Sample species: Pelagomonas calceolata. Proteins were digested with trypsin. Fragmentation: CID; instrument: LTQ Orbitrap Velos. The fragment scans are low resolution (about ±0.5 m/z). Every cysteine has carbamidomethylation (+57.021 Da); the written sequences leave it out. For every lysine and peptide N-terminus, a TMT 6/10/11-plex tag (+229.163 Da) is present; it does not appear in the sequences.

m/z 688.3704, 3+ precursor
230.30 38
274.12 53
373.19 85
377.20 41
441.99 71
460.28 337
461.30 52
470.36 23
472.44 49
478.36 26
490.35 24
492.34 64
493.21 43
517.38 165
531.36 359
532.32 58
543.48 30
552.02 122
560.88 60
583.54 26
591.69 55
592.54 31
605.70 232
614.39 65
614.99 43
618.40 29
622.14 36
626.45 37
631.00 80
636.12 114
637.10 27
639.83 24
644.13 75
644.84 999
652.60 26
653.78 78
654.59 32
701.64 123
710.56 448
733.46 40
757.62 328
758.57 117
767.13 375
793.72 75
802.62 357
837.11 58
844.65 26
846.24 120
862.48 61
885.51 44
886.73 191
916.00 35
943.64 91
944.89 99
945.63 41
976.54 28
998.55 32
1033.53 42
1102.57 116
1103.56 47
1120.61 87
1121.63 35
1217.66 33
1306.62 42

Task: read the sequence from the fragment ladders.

Given a precursor m/z of 688.3704 and a charge of 3+, the neutral mass equals 2062.089 Da.

y ions: C-terminus first, starting mass water plus a proton (19.018):
y2 274.12: +255.10 = a gap (could be R + V, in either order)
y3 373.19: +99.07 = V
y4 460.28: +87.09 = S
y5 531.36: +71.08 = A
y7 757.62: +226.26 = a gap (could be E + P, or L/I + L/I, in either order)
y8 943.64: +186.02 = W
From the last y ion to the whole peptide (MH+): 1119.46 = a gap (residues unknown)

Starting from a proton (1.007), the b series reads from the N-terminus:
b ion 618.40: +617.39 = a gap (residues unknown)
b ion 733.46: +115.06 = D
b ion 862.48: +129.02 = E
b ion 976.54: +114.06 = N
b ion 1033.53: +56.99 = G
b ion 1120.61: +87.08 = S
b ion 1306.62: +186.01 = W

Result: {617.39}DENGSW{226.26}ASV{255.10}, incomplete where a mass is shown.

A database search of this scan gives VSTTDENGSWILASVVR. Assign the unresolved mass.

- [+229.1629]-VSTT: calculated 617.359, observed 617.39
- IL: calculated 226.168, observed 226.26
- VR: calculated 255.170, observed 255.10
The whole peptide comes to 2062.090 Da, against 2062.089 measured.

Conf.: confident, 99%
Ion assignments:
- y2, 274.12
- y3, 373.19
- y4, 460.28
- y4 iso1, 461.30
- y8^2, 472.44
- b3 or b8^2, 517.38
- y5, 531.36
- y5 iso1, 532.32
- b9-H2O^2, 552.02
- b9^2, 560.88
- b4, 618.40
- y6-H2O, 626.45
- b10-H2O^2 or y6, 644.84
- b11-H2O^2, 701.64
- b11^2, 710.56
- b5, 733.46
- y7, 757.62
- y7 iso1, 758.57
- b12^2, 767.13
- b13^2, 802.62
- b14^2, 846.24
- b6, 862.48
- b15-H2O^2, 886.73
- y8, 943.64
- b16^2, 944.89
- b7, 976.54
- b8, 1033.53
- b9-H2O, 1102.57
- b9, 1120.61
- b9 iso1, 1121.63
- b10, 1306.62